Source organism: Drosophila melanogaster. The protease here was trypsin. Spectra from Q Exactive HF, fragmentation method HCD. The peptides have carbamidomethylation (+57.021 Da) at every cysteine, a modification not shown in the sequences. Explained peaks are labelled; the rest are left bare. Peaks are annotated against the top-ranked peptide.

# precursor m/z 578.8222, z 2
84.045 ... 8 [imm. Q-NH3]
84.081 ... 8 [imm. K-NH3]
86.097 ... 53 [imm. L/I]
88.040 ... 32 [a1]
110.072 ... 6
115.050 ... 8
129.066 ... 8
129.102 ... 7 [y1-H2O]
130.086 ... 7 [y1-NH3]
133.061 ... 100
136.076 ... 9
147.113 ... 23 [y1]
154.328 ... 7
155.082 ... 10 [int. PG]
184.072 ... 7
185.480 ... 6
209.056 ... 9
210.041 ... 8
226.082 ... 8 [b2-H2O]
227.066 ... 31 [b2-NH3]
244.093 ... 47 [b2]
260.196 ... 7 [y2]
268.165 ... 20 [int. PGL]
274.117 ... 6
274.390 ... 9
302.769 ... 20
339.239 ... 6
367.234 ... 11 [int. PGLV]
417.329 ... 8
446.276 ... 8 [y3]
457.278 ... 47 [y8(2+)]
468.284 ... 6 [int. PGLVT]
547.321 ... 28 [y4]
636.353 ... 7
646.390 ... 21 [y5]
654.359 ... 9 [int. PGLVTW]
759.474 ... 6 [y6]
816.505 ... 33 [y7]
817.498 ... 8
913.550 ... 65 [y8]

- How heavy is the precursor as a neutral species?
  The neutral mass is 1155.630 Da, from (m/z − 1.00728) × 2.

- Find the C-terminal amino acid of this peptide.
  Lysine, symbol K.

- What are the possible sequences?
  DQPGLVTWLK
Probability correct: 0.99

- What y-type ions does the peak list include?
  y1, y2, y3, y4, y5, y6, y7 and y8.

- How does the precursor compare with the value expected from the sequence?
  From the calculated m/z, 578.8217, an error of +0.9 ppm follows.